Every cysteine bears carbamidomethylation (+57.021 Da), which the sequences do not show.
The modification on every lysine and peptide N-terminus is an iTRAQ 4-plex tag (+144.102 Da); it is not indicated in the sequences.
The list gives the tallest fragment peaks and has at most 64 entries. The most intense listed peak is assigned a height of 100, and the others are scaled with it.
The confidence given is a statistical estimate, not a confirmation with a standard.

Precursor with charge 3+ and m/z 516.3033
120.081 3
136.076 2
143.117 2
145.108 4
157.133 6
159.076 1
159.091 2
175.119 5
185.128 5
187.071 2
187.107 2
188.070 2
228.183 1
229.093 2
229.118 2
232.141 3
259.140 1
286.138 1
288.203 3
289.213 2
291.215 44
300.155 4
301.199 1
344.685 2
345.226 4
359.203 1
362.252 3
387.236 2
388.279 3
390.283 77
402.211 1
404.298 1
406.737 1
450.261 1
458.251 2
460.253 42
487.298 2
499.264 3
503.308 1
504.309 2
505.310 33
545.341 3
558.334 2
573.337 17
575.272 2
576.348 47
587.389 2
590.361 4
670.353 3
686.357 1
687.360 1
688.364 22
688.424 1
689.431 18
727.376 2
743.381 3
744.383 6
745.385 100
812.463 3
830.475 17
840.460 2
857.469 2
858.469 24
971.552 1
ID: SLDLDGIIADVK
Reliability: 99%
Mods: only the fixed ones
Elemental formula: C63[13C]6H119N15[15N]2O22
Monoisotopic mass: 1545.8858 Da
Intensity explained: 86%
Bonds covered: 11 of 11
Protein's organism: Mus musculus
Residues whose order the peaks leave open: none
What each peak is:
| m/z | ion |
|---|---|
| 745.385 | b(6) |
| 390.283 | y(2) |
| 576.348 | y(4) |
| 291.215 | y(1) |
| 460.253 | b(3) |
| 505.310 | y(3) |
| 858.469 | b(7) |
| 688.364 | b(5) |
| 689.431 | y(5) |
| 573.337 | b(4) |
| 830.475 | a(7) |
| 157.133 | int IA-CO |
| 185.128 | int IA |
| 345.226 | b(2) |
| 300.155 | int IAD |
| 145.108 | tag ion |
| 670.353 | b(5)-H2O |
| 232.141 | b(1) |
| 545.341 | a(4) |
| 487.298 | y(3)-H2O |
| 187.071 | int AD |
| 558.334 | y(4)-H2O |
| 727.376 | b(6)-H2O |
| 229.118 | int LD |
| 840.460 | b(7)-H2O |
| 971.552 | b(8) |
| 286.138 | int LDG |
| 159.076 | int AD-CO |

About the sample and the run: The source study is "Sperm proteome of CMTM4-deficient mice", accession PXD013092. Sample source (organism): Mus musculus. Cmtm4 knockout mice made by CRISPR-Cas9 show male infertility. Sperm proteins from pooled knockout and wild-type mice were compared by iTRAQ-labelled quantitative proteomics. Sample conditions: material: sperm; itraq mix: Cmtm4 knockout and wild type. The proteins were cleaved with trypsin. Spectra from Q Exactive.